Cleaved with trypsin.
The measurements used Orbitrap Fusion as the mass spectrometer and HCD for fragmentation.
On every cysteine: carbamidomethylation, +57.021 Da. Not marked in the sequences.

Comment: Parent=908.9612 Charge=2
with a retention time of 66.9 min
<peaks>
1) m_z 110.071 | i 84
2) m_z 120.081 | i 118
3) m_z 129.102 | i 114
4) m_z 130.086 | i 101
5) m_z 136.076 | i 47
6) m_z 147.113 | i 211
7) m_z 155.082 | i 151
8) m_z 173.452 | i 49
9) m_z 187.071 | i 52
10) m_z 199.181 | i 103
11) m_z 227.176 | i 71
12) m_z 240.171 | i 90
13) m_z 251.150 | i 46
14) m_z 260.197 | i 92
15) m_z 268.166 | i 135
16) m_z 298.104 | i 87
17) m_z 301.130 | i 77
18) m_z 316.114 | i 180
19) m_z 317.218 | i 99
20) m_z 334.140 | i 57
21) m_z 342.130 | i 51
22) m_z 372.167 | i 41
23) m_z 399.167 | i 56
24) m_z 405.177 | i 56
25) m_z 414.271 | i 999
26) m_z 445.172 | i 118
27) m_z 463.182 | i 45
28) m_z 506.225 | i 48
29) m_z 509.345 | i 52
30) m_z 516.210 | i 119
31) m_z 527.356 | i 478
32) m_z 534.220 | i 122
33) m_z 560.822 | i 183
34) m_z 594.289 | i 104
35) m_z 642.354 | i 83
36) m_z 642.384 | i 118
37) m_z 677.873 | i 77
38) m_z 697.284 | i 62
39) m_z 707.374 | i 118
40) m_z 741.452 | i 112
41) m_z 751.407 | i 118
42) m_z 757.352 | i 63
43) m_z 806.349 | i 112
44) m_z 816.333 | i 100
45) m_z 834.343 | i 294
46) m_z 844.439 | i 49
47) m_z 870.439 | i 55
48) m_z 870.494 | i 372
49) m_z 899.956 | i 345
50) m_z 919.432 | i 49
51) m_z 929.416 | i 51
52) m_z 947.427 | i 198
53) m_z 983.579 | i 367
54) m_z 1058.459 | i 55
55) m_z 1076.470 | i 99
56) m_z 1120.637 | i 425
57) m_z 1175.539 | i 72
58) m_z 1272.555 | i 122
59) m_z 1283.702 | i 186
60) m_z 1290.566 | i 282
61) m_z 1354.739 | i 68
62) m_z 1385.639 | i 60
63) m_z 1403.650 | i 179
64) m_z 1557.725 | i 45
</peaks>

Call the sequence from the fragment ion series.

The precursor at m/z 908.9612, charge 2+, has a neutral mass of 1815.908 Da.

y series (read from the C-terminus; start 19.018, water plus a proton):
y1 147.113: +128.095 = K
y2 260.197: +113.084 = L/I
y3 317.218: +57.021 = G
y4 414.271: +97.053 = P
y5 527.356: +113.085 = L/I
y6 642.384: +115.028 = D
y7 741.452: +99.068 = V
y8 870.494: +129.042 = E
y9 983.579: +113.085 = L/I
y10 1120.637: +137.058 = H
y11 1283.702: +163.065 = Y
y12 1354.739: +71.037 = A
Step from the last y ion to MH+: 462.18 = residues left unassigned

In the b series, reading runs from the N-terminus and begins at a proton (1.007):
b? 187.071: +186.064 = perhaps W, or A + D, or E + G (order unknown)
b? 316.114: +129.043 = E
b? 463.182: +147.068 = F
b? 534.220: +71.038 = A
b? 697.284: +163.064 = Y
b? 834.343: +137.059 = H
b? 947.427: +113.084 = L/I
b? 1076.470: +129.043 = E
b? 1175.539: +99.069 = V
b? 1290.566: +115.027 = D
b? 1403.650: +113.084 = L/I
b? 1557.725: +154.075 = perhaps G + P (order unknown)
The last b ion falls 241.18 short of MH+ minus water, which corresponds to perhaps K + L/I (order unknown)

These singly charged ions give only part of the sequence: <186.064>EFAYHLEVDLPGLK. Mass does not tell L from I, so L stands for either.

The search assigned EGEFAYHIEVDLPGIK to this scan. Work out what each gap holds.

The gap of 186.064 is EG, calculated 186.064.
Whole peptide: calculated 1815.904 Da, measured 1815.908.

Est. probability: 99%
Explained peaks:
- y1, 147.113
- y2, 260.197
- y3, 317.218
- y4, 414.271
- y5, 527.356
- y6, 642.384
- y7, 741.452
- y8, 870.494
- y9, 983.579
- y10, 1120.637
- y10²⁺, 560.822
- y11, 1283.702
- y11²⁺, 642.354
- y12, 1354.739
- y12²⁺, 677.873
- y13²⁺, 751.407
- y15²⁺, 844.439
- b2, 187.071
- b3, 316.114
- b4, 463.182
- b5, 534.220
- b6, 697.284
- b7, 834.343
- b8, 947.427
- b9, 1076.470
- b10, 1175.539
- b11, 1290.566
- b12, 1403.650
- b14, 1557.725
- y1-H2O, 129.102
- y1-NH3, 130.086
- b3-H2O, 298.104
- b4-H2O, 445.172
- b5-H2O, 516.210
- b7-H2O, 816.333
- b8-H2O, 929.416
- b9-H2O, 1058.459
- b11-H2O, 1272.555
- b12-H2O, 1385.639
- a5, 506.225
- a7, 806.349
- a8, 919.432
- parent-H2O²⁺, 899.956
- internal-PG, 155.082
- internal-HI, 251.150
- internal-LPG, 268.166
- internal-YH, 301.130
- internal-GEF, 334.140
- internal-AYH, 372.167
- internal-GEFA, 405.177
- immonium H, 110.071
- immonium F, 120.081
- immonium Y, 136.076